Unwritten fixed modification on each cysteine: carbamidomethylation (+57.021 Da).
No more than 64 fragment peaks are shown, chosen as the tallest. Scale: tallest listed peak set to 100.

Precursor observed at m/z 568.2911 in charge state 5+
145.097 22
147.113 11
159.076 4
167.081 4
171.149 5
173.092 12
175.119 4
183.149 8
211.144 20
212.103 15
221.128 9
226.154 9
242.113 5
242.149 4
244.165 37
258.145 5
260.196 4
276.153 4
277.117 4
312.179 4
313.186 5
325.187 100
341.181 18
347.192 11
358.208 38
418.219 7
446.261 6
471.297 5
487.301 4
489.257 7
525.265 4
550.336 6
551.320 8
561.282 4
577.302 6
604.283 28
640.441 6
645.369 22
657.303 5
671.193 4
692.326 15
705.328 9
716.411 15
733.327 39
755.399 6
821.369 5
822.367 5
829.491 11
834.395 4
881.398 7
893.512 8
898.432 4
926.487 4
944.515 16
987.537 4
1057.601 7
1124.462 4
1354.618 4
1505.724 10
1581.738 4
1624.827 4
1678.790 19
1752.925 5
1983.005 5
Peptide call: TASAPNLAETEKETAEHLDLAGTSRPK, probability 90%
Calculated mass: 2836.4203 Da
Mass error: -0.4 ppm
Share of listed intensity explained: 42%
Protein match: Liprin-beta-1 (I79_017000, G3I0V9)
Protein positions: 514-540
Species: Cricetulus griseus
Order not fixed by the main ion series: T1-A2, S3-E9, T10-E11, E13-H17, G22-T23, S24-R25
Fragment matches:
* 145.097 = a2
* 147.113 = y1
* 173.092 = b2
* 226.154 = y2-H2O
* 242.113 = b3-H2O
* 242.149 = internal LAG
* 244.165 = y2
* 325.187 = internal PNL
* 487.301 = y4
* 525.265 = internal PNLAE
* 645.369 = y6
* 716.411 = y7
* 829.491 = y8
* 944.515 = y9
* 1057.601 = y10
* 1624.827 = y15
* 1752.925 = y16
* 1983.005 = y18

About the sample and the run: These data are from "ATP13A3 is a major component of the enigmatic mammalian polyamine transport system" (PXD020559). The sample comes from Cricetulus griseus. Conditions of this sample: strain: CHO cells; material: cells; extract: membrane fraction. Cleaved with trypsin. Instrument for these spectra: Q Exactive HF. Fragment m/z values are singly charged equivalents where a charge could be assigned, and as recorded otherwise.